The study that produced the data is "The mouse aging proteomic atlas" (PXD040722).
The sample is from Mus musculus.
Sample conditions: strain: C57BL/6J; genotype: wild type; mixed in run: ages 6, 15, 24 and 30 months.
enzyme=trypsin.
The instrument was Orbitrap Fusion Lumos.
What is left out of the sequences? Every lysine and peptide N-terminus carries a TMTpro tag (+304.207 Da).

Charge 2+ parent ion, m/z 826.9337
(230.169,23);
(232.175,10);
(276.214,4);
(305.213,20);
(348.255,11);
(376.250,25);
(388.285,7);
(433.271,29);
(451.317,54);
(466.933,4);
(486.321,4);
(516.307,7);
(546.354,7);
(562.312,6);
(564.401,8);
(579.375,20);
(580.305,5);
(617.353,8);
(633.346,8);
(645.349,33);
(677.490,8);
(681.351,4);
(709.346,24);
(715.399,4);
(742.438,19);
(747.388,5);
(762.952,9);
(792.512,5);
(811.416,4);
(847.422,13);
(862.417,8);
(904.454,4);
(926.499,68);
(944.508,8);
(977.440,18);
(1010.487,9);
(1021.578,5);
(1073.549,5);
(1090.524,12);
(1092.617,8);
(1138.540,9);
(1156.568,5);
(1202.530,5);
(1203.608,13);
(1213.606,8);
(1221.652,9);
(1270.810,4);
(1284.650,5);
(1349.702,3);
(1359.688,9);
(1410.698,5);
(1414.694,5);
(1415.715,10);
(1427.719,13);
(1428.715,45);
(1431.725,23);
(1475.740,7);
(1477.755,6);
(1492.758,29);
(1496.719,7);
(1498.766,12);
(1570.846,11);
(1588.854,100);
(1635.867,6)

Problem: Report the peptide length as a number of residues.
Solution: It has 8 residues.

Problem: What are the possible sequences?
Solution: AGM(ox)EW(ox)YQK
Assignment confidence: 90%

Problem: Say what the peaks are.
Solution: 926.499 (y(4)-18); 451.317 (y(1)); 645.349 (b(4)-64); 433.271 (b(2)); 376.250 (b(1)); 709.346 (b(4)); 579.375 (y(2)); 305.213 (cleaved tag); 742.438 (y(3)); 847.422 (b(5)-64); 348.255 (a(1)); 1138.540 (b(7)-64); 1010.487 (b(6)-64); 1213.606 (y(7)-64); 944.508 (y(4)); 516.307 (b(3)-64); 1202.530 (b(7)); 580.305 (b(3)); 1073.549 (y(5)); 681.351 (a(4))